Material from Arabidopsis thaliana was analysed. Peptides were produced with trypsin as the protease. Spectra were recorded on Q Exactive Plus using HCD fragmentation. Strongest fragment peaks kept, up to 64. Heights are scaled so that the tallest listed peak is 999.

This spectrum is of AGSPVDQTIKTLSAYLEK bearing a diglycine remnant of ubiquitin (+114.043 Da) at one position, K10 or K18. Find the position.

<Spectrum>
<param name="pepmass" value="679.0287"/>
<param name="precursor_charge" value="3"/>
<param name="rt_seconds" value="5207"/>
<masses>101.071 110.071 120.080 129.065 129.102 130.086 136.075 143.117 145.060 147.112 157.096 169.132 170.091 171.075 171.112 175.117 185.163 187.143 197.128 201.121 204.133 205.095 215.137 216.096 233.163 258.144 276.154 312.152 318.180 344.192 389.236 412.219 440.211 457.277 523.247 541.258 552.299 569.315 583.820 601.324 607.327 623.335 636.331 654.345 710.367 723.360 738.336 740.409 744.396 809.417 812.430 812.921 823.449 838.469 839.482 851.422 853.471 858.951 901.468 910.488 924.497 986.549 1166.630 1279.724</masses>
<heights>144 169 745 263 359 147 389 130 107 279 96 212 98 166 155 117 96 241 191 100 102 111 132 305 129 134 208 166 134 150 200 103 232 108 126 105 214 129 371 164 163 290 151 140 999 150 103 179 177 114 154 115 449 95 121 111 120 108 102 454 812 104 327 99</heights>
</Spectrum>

Localized to K10: AGSPVDQTIK(gg)TLSAYLEK. With the modification on K10 there is a fit to y5 at 623.335, y6 at 710.367 and y8 at 924.497; with it on K18 there is not.

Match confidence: 99%
Peak assignments:
  147.112 y1
  276.154 y2
  389.236 y3
  552.299 y4
  623.335 y5
  710.367 y6
  823.449 y7
  924.497 y8
  1166.630 y9
  583.820 y9²⁺
  1279.724 y10
  812.430 y13²⁺
  910.488 y15²⁺
  607.327 y15³⁺
  129.065 b2
  216.096 b3
  412.219 b5
  129.102 y1-H2O
  130.086 y1-NH3
  258.144 y2-H2O
  738.336 b8-H2O
  851.422 b9-H2O
  654.345 b12-H2O²⁺
  101.071 a2
  145.060 internal-GS
  169.132 internal-PV-CO
  187.143 internal-TI-CO
  197.128 internal-PV
  201.121 internal-LS
  215.137 internal-TI
  312.152 internal-PVD
  344.192 internal-K(gg)T
  440.211 internal-PVDQ
  457.277 internal-TIK(gg)
  541.258 internal-PVDQT
  136.075 imm. Y